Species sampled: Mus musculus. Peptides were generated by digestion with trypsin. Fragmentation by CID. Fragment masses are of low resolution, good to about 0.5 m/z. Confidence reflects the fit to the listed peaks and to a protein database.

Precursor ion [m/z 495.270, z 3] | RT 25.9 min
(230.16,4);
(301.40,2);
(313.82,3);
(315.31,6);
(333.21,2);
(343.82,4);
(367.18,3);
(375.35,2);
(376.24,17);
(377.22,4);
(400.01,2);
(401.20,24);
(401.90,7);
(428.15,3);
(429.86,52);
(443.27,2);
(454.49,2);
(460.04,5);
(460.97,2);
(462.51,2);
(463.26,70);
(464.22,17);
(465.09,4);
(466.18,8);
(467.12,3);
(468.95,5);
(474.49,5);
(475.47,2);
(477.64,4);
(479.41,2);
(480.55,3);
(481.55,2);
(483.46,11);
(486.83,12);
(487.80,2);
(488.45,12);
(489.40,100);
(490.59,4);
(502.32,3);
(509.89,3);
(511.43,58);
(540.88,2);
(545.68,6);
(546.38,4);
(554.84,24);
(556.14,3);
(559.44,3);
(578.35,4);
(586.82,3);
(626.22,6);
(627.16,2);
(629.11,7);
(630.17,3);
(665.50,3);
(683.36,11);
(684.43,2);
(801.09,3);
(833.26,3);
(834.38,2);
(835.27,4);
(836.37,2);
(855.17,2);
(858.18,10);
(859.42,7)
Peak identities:
376.24	y1 +K[TMT6plex]
463.26	y2 +S
626.22	y3 +Y
683.36	y4 +G
428.15	y6 2+ +GN[Deamidated]
367.18	b1 +[TMT6plex]-H
466.18	b2 +V
629.11	b3 +Y
401.20	b5 2+ +GN[Deamidated]
858.18	b6 +G
429.86	b6 2+
511.43	b7 2+ +Y
554.84	b8 2+ +S
489.40	precursor-H2O 3+
377.22	y1 isotope
464.22	y2 isotope
467.12	b2 isotope
627.16	y3 isotope
630.17	b3 isotope
684.43	y4 isotope
Best match: [TMT6plex]-HVYGN[Deamidated]GYSK[TMT6plex]
Conf.: 0.98
PTMs: a TMT 6/10/11-plex tag on the N-terminus, deamidation on N5 and a TMT 6/10/11-plex tag on K9
Formula: C62[13C]8H104N14[15N]2O19
Calculated mass: 1482.7873 Da
Residues whose order the peaks leave open: G4-N5